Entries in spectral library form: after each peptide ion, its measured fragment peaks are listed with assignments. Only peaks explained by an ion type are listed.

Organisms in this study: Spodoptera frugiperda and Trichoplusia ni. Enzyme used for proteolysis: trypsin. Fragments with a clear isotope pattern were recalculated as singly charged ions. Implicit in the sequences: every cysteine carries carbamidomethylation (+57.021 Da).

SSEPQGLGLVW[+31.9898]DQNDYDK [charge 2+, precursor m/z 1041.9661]
129.102	168	y1-H2O+
130.087	113	y1-NH3+
136.076	154	Y immonium
147.076	62	a2+
147.113	273	y1+
157.061	167	b2-H2O+
175.071	90	b2+
186.087	80	internal QG
198.124	194	internal PQ-CO
209.092	97	internal EP-H2O
226.119	999	internal PQ
227.102	155	internal EP
244.130	60	y2-H2O+
262.140	280	y2+
283.140	712	internal PQG
286.103	195	b3-H2O+
341.220	59	internal GLGL
396.225	236	internal PQGL
425.203	264	y3+
453.247	67	internal PQGLG
540.228	163	y4+
566.333	98	internal PQGLGL
637.243	53	y5-NH3+
654.271	223	y5+
681.320	65	b7-H2O+
699.330	55	b7+
764.320	53	y6-H2O+
765.301	215	y6-NH3+
782.329	260	y6+
897.359	201	y7+
1098.398	284	y8-NH3+
1115.426	399	y8+
1214.496	458	y9+
1327.582	160	y10+
1384.601	861	y11+
1497.682	148	y12+
1554.706	382	y13+
1762.791	98	y15-NH3+
1779.817	241	y15+
Estimated confidence: fairly high, 90%

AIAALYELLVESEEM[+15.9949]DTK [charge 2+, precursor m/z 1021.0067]
129.102	412	y1-H2O+
136.076	559	Y immonium
147.113	455	y1+
157.133	368	a2+
185.129	405	b2+
228.170	331	a3+
248.160	262	y2+
256.166	999	b3+
299.207	212	a4+
327.202	980	b4+
406.196	191	internal LYE
440.286	283	b5+
639.263	213	y5+
732.394	393	b7+
768.304	200	y6+
845.476	255	b8+
855.337	432	y7+
920.390	348	y8-CH4SO+
984.385	549	y8+
1083.455	478	y9+
1132.536	359	y10-CH4SO+
1196.536	485	y10+
1309.611	367	y11+
1421.647	212	y12-NH3+
1438.662	189	y12+
1537.727	381	y13-CH4SO+
1601.731	216	y13+
Estimated confidence: high, 99%